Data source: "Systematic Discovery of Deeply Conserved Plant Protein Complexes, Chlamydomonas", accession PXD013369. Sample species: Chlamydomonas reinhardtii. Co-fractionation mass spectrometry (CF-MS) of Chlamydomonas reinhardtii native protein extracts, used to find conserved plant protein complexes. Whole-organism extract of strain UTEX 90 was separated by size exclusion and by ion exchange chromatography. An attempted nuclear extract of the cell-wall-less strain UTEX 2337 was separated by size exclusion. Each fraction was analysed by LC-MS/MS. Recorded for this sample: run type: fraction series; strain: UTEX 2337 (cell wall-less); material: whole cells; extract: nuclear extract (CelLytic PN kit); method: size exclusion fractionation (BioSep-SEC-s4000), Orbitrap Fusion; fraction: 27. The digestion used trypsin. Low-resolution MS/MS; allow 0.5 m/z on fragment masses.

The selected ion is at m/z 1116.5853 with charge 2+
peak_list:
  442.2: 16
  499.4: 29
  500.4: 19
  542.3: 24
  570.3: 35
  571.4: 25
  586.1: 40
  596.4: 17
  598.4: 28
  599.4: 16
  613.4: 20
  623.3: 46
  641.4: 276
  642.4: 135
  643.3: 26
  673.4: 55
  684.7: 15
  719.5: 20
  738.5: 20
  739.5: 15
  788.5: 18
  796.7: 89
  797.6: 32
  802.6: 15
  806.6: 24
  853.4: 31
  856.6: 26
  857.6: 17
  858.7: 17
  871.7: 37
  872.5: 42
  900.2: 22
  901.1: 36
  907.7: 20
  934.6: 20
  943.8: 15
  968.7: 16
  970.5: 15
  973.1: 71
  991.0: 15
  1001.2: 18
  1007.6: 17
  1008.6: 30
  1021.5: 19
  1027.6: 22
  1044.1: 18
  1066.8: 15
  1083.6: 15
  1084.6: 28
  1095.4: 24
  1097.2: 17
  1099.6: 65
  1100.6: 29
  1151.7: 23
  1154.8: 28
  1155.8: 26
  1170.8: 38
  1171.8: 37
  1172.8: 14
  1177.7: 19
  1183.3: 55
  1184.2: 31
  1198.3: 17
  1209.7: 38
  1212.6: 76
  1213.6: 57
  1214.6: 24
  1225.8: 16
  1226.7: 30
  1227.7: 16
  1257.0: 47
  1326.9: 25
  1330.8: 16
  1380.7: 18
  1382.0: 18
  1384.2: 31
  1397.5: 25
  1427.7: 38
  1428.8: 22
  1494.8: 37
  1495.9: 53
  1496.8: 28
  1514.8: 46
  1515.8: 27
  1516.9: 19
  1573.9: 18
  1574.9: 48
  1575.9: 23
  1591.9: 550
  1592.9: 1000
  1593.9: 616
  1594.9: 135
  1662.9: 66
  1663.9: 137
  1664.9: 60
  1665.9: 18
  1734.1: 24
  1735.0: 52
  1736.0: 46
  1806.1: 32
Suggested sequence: AKEVAAAPPATAAGGYSGPGFTIK (prob. 0.90)
Share of listed intensity explained: 28% | Bonds covered: 7 of 23 | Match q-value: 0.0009 | Source protein: Phosphoglycerate dehydrogenase (CHLRE_07g344400v5, A0A2K3DKV5) | Order taken from the database: A1-A5, P9-A10, T11-A12, A13-Y16, S17-K24
Fragment assignments:
- b5, 499.4
- a6, 542.3
- b6, 570.3
- b7-H2O, 623.3
- b7, 641.4
- b7+i, 642.4
- b8, 738.5
- y17²⁺, 796.7
- y8, 806.6
- y12, 1154.8
- y12+i, 1155.8
- y14, 1326.9
- y16, 1494.8
- b17-H2O, 1495.9
- y17-NH3, 1574.9
- y17-NH3+i, 1575.9
- y17, 1591.9
- y18, 1662.9
- y19, 1734.1